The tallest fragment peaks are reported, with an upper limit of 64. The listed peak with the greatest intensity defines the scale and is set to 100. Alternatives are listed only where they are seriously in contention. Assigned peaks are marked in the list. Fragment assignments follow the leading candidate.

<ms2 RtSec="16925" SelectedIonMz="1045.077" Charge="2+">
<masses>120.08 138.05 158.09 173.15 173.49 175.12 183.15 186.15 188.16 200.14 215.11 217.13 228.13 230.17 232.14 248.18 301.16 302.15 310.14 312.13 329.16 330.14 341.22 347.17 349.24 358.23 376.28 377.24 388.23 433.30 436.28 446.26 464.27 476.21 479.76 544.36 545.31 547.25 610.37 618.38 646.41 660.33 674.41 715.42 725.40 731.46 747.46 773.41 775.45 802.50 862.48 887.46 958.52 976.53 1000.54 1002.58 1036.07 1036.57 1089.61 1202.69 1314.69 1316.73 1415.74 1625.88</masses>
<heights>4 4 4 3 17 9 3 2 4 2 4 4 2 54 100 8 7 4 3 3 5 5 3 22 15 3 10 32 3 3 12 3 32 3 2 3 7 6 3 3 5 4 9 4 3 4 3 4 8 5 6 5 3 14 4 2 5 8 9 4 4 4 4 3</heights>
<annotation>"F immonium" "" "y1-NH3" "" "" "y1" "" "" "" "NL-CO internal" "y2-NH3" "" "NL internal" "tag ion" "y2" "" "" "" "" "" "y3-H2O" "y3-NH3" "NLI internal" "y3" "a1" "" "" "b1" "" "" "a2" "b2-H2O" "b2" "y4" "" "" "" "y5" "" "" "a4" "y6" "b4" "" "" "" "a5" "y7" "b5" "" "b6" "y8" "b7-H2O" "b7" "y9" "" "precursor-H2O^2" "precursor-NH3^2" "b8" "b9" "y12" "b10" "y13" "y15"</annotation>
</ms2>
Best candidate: [TMT6plex]-FSPLTSNLINLLAEN[Deamidated]GR 99%
Elemental formula: C90[13C]4H154N23[15N]O29
Calculated monoisotopic mass: 2088.1418 Da
Cleavages seen: 15 of 16
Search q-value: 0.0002
Neutral mass: 2088.139 Da
Residues whose order the peaks leave open: P3-L4

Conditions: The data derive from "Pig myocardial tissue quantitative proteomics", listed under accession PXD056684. Organism of origin: Sus scrofa domesticus. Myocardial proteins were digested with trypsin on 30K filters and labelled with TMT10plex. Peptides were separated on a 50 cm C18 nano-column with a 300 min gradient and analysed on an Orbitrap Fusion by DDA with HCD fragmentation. Proteolysis: trypsin. Spectra from Orbitrap Fusion, fragmentation method HCD.